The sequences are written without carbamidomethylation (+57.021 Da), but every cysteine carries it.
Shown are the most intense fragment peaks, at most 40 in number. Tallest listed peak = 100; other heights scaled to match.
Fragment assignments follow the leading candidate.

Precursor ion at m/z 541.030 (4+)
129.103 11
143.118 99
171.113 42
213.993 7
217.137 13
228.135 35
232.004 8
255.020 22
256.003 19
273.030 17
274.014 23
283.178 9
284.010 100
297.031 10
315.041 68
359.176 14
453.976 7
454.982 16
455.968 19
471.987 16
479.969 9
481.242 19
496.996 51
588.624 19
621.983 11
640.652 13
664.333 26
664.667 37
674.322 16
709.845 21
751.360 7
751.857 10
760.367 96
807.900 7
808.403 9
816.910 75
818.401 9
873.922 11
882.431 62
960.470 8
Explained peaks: y1-H2O at 129.103, a2 at 143.118, b2 at 171.113, internal-VAG at 228.135, internal-AGVM at 359.176, y4 at 481.242, y15^3 at 588.624, y17^3 at 640.652, y18^3 at 664.333, y18^3 iso1 at 664.667, y11^2 at 674.322, y12^2 at 709.845, y13-H2O^2 at 751.360, y13-NH3^2 at 751.857, y13^2 at 760.367, y14-H2O^2 at 807.900, y14-NH3^2 at 808.403, y14^2 at 816.910, y15-NH3^2 at 873.922, y15^2 at 882.431, y17^2 at 960.470
Leading candidate: AVAGVMITASHNRKEDNGYK 0.90
Modified residues: none
Molecular formula: C91H149N29O30S
Observed mass: 2160.091 Da

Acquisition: Origin (species): Homo sapiens. Digestion: trypsin. Spectra were acquired by HCD fragmentation.